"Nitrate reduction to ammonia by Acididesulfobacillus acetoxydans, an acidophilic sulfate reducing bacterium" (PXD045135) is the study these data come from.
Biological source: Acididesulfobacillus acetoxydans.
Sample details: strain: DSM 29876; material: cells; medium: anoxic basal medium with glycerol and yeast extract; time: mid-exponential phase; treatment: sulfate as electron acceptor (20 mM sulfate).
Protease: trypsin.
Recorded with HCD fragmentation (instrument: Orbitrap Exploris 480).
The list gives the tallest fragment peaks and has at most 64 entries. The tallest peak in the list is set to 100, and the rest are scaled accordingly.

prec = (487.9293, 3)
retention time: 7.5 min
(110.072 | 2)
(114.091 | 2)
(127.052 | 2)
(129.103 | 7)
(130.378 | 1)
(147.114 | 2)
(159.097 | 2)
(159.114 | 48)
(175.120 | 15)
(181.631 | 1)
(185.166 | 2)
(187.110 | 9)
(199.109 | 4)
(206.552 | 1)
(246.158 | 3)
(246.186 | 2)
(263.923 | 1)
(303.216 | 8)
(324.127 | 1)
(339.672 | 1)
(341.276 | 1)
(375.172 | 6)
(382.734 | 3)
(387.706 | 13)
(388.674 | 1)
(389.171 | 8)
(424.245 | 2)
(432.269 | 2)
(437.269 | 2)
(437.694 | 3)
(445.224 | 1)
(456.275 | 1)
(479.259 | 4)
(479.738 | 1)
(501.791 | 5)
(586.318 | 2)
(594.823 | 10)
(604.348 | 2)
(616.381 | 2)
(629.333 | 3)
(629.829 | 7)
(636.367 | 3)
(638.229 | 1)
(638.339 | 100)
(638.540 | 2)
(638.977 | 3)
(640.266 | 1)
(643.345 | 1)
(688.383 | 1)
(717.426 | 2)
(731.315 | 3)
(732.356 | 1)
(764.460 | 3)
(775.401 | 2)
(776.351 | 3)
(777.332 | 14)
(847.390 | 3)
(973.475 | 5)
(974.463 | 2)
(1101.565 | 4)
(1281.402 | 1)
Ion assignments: 159.114 a2, 175.120 y1, 187.110 b2, 303.216 y2, 437.269 y7^2, 501.791 y8^2, 594.823 y10^2, 604.348 y5, 629.333 y11-H2O^2, 629.829 y11-NH3^2, 638.339 y11^2, 717.426 y6
Suggested sequence: SVSGEERLTAEKR
Est. probability: 99%
Precursor mass error: +5.3 ppm
Explained intensity: 60%
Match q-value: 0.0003
Precursor neutral mass: 1460.766 Da